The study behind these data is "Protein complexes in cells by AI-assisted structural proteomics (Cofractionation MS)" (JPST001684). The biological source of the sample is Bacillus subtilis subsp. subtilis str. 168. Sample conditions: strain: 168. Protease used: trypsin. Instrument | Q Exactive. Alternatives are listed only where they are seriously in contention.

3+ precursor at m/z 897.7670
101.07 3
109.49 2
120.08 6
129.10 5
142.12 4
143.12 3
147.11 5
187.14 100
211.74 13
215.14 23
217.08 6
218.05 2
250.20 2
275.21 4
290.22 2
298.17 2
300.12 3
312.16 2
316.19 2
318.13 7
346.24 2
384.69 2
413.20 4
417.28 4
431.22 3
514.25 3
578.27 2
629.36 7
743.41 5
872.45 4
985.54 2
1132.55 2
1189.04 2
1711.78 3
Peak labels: 187.14 a2; 215.14 b2; 318.13 internal TDT; 629.36 y6; 217.08 internal TD; 120.08 imm F; 147.11 y1; 743.41 y7; 129.10 y1-H2O; 413.20 b4-H2O; 417.28 y4; 275.21 y2; 872.45 y8; 1711.78 y15; 300.12 internal TDT-H2O; 431.22 b4; 514.25 b5-H2O; 985.54 y9; 346.24 y3; 316.19 b3; 298.17 b3-H2O
Top hit: TITDTLFSTAMETFM[+15.9949]LENPDAAKK
Reliability: 0.80
Other contenders: TITDTLFSTAM[+15.9949]ETFMLENPDAAKK [0.15]
Source protein: DNA gyrase subunit B (gyrB, P05652)
Residues: 351-374